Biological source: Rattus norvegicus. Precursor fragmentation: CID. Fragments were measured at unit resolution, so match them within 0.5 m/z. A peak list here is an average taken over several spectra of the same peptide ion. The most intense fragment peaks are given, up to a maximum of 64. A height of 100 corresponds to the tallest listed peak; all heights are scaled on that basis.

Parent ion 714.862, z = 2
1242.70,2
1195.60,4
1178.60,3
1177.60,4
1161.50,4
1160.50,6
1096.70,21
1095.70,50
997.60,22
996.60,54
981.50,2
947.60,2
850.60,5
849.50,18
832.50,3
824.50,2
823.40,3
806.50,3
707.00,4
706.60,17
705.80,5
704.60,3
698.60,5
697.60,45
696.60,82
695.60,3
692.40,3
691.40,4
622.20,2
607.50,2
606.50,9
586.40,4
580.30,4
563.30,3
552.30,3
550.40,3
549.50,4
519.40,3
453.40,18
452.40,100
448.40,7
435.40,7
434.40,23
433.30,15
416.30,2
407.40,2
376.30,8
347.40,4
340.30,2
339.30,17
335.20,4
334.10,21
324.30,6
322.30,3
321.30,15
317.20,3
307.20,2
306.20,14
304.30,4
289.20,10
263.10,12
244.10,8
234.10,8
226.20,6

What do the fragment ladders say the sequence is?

The neutral mass is 1427.709 Da for the 2+ precursor at m/z 714.862.

Starting from water plus a proton (19.018), the y series reads from the C-terminus:
y2 234.10: +215.08 = a gap that could be K/Q + S, or N + T
y3 347.40: +113.30 = L/I
y4 448.40: +101.00 = T
y5 519.40: +71.00 = A
y6 606.50: +87.10 = S
y8 849.50: +243.00 = a gap that could be D + K/Q, or E + N, or G + W, or R + S
y9 996.60: +147.10 = F
y10 1095.70: +99.10 = V
y11 1242.70: +147.00 = F
Delta mass, final y ion to intact peptide (MH+): 186.02 = W

Series: b; read from: N-terminus; start: a proton (1.007):
b2 334.10: +333.09 = a gap that could be F + W, or M(+15.99) + W
b3 433.30: +99.20 = V
b4 580.30: +147.00 = F
b6 823.40: +243.10 = a gap that could be D + K/Q, or E + N, or G + W, or R + S
b8 981.50: +158.10 = a gap that could be A + S, or G + T
b10 1195.60: +214.10 = a gap that could be D + V, or L/I + T
Delta mass, final b ion to full peptide (MH+ minus water): 215.11 = a gap that could be K/Q + S, or N + T

Putting the steps together: WFVF<243.10>SATL<215.08>. This is not a full sequence. I and L are not distinguished.

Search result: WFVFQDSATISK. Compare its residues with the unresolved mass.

243.10 Da is QD, whose residues add up to 243.086.
215.08 Da is SK, whose residues add up to 215.127.
Peptide mass: 1427.709 Da (calculated).

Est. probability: 0.99
Ion assignments:
- 234.10: y2
- 306.20: a2
- 334.10: b2
- 347.40: y3
- 433.30: b3
- 448.40: y4
- 519.40: y5
- 552.30: a4
- 580.30: b4
- 606.50: y6
- 607.50: y6 13C
- 691.40: b5-NH3
- 806.50: b6-NH3
- 823.40: b6
- 824.50: b6 13C
- 832.50: y8-NH3
- 849.50: y8
- 850.60: y8 13C
- 981.50: b8
- 996.60: y9
- 997.60: y9 13C
- 1095.70: y10
- 1096.70: y10 13C
- 1177.60: b10-H2O
- 1195.60: b10
- 1242.70: y11